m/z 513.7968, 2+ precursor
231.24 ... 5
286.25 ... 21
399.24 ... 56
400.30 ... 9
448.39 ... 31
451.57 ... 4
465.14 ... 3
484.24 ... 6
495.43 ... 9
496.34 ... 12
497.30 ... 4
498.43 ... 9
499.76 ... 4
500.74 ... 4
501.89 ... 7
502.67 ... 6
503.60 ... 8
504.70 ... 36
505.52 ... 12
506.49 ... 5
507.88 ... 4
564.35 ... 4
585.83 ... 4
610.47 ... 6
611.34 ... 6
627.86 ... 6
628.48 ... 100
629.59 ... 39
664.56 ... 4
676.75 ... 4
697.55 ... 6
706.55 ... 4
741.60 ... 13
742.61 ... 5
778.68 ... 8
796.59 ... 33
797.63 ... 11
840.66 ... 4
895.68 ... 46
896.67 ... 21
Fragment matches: y2 (231.24) | y6 (628.48) | y7 (741.60) | y8 (840.66) | b3 (286.25) | b4 (399.24) | b5 (496.34) | b7 (697.55) | b8 (796.59) | b9 (895.68) | b8-H2O (778.68) | precursor-H2O++ (504.70) | b4 iso1 (400.30) | b5 iso1 (497.30) | y6 iso1 (629.59) | y7 iso1 (742.61) | b8 iso1 (797.63) | b9 iso1 (896.67)
Interpretation: DAVIPNSVVI
Confidence in the match: confident
Alternative assignments: -
PTMs: none
Molecular formula: C46H79N11O15
Precursor error: +3.2 ppm
Cleavages seen: 7 of 9
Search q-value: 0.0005
Protein: Glucose-1-phosphate adenylyltransferase (SELMODRAFT_115472, D8SER8)
Neutral mass: 1025.579 Da
Order taken from the database: D1-A2, N6-S7

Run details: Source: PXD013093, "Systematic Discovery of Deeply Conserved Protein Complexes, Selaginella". The origin of the sample is Selaginella moellendorffii. Conditions of this sample: run type: fraction series; material: green tissue; extract: native protein extract, size exclusion chromatography; fraction: SEC fraction 20. Proteins were digested with trypsin. Tandem mass spectra were obtained on Orbitrap Fusion Lumos. MS2 resolution: low (0.5 m/z tolerance).